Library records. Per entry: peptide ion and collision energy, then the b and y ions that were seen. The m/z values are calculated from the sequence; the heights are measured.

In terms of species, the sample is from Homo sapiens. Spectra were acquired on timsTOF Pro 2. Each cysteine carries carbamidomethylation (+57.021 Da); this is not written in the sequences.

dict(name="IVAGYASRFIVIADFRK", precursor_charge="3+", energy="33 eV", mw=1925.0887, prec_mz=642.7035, peaks={213.1598: (112, "b2"), 284.1969: (117, "b3"), 318.6768: (98, "y5^2"), 341.2183: (136, "b4"), 375.2189: (83, "y6^2"), 409.7296: (115, "b8^2"), 450.2823: (119, "y3"), 481.2951: (17, "y8^2"), 483.2638: (136, "b9^2"), 539.8058: (102, "b10^2"), 565.3093: (35, "y4"), 575.3188: (81, "b6"), 589.3400: (90, "b11^2"), 636.3464: (184, "y5"), 662.3508: (60, "b7"), 676.3959: (65, "y11^2"), 711.9144: (117, "y12^2"), 749.4304: (123, "y6"), 793.4461: (66, "y13^2"), 818.4519: (73, "b8"), 821.9568: (154, "y14^2"), 848.4988: (78, "y7"), 857.4754: (1000, "y15^2"), 907.0096: (107, "y16^2"), 961.5829: (19, "y8"), 965.5203: (148, "b9"), 1078.6044: (48, "b10"), 1108.6514: (35, "y9"), 1177.6729: (72, "b11")})

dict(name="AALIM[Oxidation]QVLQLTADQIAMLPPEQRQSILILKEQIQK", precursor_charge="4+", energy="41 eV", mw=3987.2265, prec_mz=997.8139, peaks={369.2496: (854, "b4"), 516.2850: (401, "b5"), 644.3436: (1000, "b6"), 645.3566: (445, "y5"), 743.4120: (380, "b7"), 856.4961: (496, "b8"), 927.5440: (891, "y15^2"), 976.0704: (708, "y16^2"), 984.5547: (401, "b9"), 999.6197: (263, "y8"), 1024.5968: (971, "y17^2"), 1081.1388: (431, "y18^2"), 1097.6387: (810, "b10"), 1112.7037: (555, "y9"), 1146.6591: (518, "y19^2"), 1182.1776: (358, "y20^2"), 1198.6864: (708, "b11"), 1238.7196: (555, "y21^2"), 1302.7489: (643, "y22^2")})

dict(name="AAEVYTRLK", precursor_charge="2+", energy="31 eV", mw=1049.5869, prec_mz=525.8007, peaks={272.1241: (318, "b3"), 371.1925: (95, "b4"), 416.2980: (92, "y3"), 517.3456: (190, "y4"), 534.2559: (102, "b5"), 680.4090: (1000, "y5"), 779.4774: (499, "y6"), 791.4046: (168, "b7"), 904.4887: (98, "b8"), 908.5200: (380, "y7"), 979.5571: (210, "y8")})

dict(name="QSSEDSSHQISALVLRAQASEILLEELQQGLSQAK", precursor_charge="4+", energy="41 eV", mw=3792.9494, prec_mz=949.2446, peaks={346.2085: (394, "y3"), 433.2405: (704, "y4"), 546.3246: (641, "y5"), 551.2986: (958, "y10^2"), 603.3461: (1000, "y6"), 615.8199: (641, "y11^2"), 672.3619: (852, "y12^2"), 685.8127: (845, "b13^2"), 731.4046: (761, "y7"), 791.8890: (803, "b15^2"), 859.4632: (662, "y8"), 869.9396: (500, "b16^2"), 969.4874: (148, "b18^2"), 972.5473: (345, "y9"), 1005.0060: (493, "b19^2"), 1048.5220: (965, "b20^2"), 1101.5898: (451, "y10"), 1113.0433: (747, "b21^2"), 1169.5853: (676, "b22^2"), 1226.1273: (648, "b23^2"), 1230.6324: (380, "y11"), 1282.6694: (387, "b24^2"), 1343.7166: (521, "y12"), 1347.1907: (479, "b25^2"), 1411.7119: (500, "b26^2"), 1468.2540: (373, "b27^2"), 1469.6866: (85, "b14")})

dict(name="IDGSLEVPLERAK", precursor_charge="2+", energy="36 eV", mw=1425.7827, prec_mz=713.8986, peaks={374.2510: (321, "y3"), 486.2558: (614, "b5"), 503.2936: (219, "y4"), 615.2985: (377, "b6"), 616.3777: (470, "y5"), 713.4304: (582, "y6"), 714.3668: (1000, "b7"), 811.4196: (307, "b8"), 812.4988: (600, "y7"), 941.5414: (493, "y8"), 1054.6255: (172, "y9"), 1198.6790: (102, "y11"), 1209.6473: (251, "b11"), 1280.6844: (437, "b12"), 1313.7059: (391, "y12")})

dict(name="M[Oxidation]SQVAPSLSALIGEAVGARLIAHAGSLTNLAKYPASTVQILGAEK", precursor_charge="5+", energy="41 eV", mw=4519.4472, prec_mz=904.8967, peaks={363.1333: (1000, "b3"), 462.2017: (698, "b4"), 533.2388: (703, "b5"), 607.3430: (896, "y12^2"), 717.3236: (573, "b7"), 758.4407: (333, "y7"), 830.4077: (812, "b8"), 902.0042: (198, "y17^2"), 927.9907: (339, "b19^2"), 952.5280: (432, "y18^2"), 958.5568: (438, "y9"), 984.5328: (656, "b20^2"), 988.4768: (229, "b10"), 1041.0748: (708, "b21^2"), 1045.5887: (130, "y10"), 1052.5861: (94, "y20^2"), 1076.5934: (432, "b22^2"), 1101.5609: (349, "b11"), 1116.6154: (562, "y22^2"), 1116.6260: (406, "y11"), 1213.6787: (453, "y12"), 1220.6633: (651, "y24^2"), 1376.7421: (135, "y13")})

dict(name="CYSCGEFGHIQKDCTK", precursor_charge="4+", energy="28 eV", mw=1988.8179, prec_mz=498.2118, peaks={324.1013: (269, "b2"), 408.1911: (402, "y3"), 411.1333: (369, "b3"), 446.7315: (510, "y7^2"), 515.2609: (426, "y8^2"), 523.2181: (546, "y4"), 543.7717: (832, "y9^2"), 571.1639: (213, "b4"), 617.3058: (1000, "y10^2"), 628.1854: (361, "b5"), 651.3130: (225, "y5"), 681.8271: (583, "y11^2"), 710.3379: (550, "y12^2"), 779.3716: (538, "y6"), 790.3532: (490, "y13^2"), 892.4557: (233, "y7"), 1029.5146: (269, "y8"), 1086.5360: (205, "y9")})